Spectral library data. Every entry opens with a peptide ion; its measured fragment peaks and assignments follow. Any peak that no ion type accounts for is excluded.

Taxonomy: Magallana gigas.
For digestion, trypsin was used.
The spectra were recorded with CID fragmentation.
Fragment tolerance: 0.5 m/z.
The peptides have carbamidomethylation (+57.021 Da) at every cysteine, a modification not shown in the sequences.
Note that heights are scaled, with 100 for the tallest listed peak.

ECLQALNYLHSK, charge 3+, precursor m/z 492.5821
272.12 20 b(2)-H2O
381.41 18 y(6)++
385.22 21 b(3)-H2O
386.28 4 b(3)-H2O isotope
437.90 25 y(7)++
473.45 100 y(8)++
513.21 12 b(4)-H2O
528.52 16 y(9)-H2O++
537.43 80 y(9)++
584.27 13 b(5)-H2O
594.01 81 y(10)++
Match probability: 0.99

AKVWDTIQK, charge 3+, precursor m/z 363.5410
200.13 2 b(2)
243.41 4 b(4)++
245.23 6 y(4)++
275.27 6 y(2)
300.77 11 b(5)++
351.61 34 b(6)++
357.65 100 parent-H2O+++
388.33 9 y(3)
489.31 7 y(4)
509.45 4 y(8)++
600.33 3 b(5)
Match probability: 0.99